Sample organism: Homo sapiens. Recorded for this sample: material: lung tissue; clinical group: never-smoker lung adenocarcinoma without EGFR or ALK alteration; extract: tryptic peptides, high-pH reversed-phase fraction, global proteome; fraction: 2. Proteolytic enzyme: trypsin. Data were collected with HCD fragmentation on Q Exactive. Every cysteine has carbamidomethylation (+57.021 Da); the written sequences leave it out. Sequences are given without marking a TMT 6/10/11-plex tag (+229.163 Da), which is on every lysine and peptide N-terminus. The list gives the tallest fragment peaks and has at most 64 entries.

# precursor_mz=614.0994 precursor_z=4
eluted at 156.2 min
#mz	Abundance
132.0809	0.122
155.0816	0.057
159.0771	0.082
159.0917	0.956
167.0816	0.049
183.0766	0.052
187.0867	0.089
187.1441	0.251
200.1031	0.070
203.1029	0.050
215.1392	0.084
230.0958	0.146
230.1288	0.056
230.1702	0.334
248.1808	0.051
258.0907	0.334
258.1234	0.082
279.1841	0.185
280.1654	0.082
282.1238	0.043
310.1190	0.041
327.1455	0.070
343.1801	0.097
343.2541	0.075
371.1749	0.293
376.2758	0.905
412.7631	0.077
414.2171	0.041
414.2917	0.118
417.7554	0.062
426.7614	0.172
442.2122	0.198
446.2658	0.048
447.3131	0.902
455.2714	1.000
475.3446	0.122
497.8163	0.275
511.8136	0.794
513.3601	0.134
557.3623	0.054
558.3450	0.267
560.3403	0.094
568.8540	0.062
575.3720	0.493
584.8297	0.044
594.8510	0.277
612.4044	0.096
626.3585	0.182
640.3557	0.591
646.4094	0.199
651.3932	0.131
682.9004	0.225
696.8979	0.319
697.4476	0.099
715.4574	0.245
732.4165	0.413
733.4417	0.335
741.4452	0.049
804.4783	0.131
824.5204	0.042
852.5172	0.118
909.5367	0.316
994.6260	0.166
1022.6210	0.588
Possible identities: {"LAVTTHGLPCLAWASAQAK": "99%"}
Calculated monoisotopic mass: 2452.3666 Da
Precursor mass error: +0.8 ppm
Intensity explained: 80%
Bonds covered: 17 of 18
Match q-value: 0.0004
From protein: Prothrombin (F2, P00734)
Position in protein: 225-243
Taxon: Homo sapiens
Neutral mass: 2452.368 Da
Residues whose order the peaks leave open: none
Peak annotations: y1 at 376.2758; y2 at 447.3131; y3 at 575.3720; y4 at 646.4094; y5 at 733.4417; y6 at 804.4783; b1 at 343.2541; b2 at 414.2917; b3 at 513.3601; b5 at 715.4574; b6 at 852.5172; b6 2+ at 426.7614; b7 at 909.5367; b7 2+ at 455.2714; b8 at 1022.6210; b8 2+ at 511.8136; b9 2+ at 560.3403; b10 2+ at 640.3557; b11 2+ at 696.8979; b12 2+ at 732.4165; y3-H2O at 557.3623; y3-NH3 at 558.3450; b5-H2O at 697.4476; b6-H2O 2+ at 417.7554; b7-H2O 2+ at 446.2658; a6 at 824.5204; a8 at 994.6260; int AS at 159.0771; int AQ at 200.1031; int TT at 203.1029; int PC-CO at 230.0958; int AW-CO at 230.1288; int PC at 258.0907; int AW at 258.1234; int LPC at 371.1749; int PCLA at 442.2122; imm. W at 159.0917; tag ion at 230.1702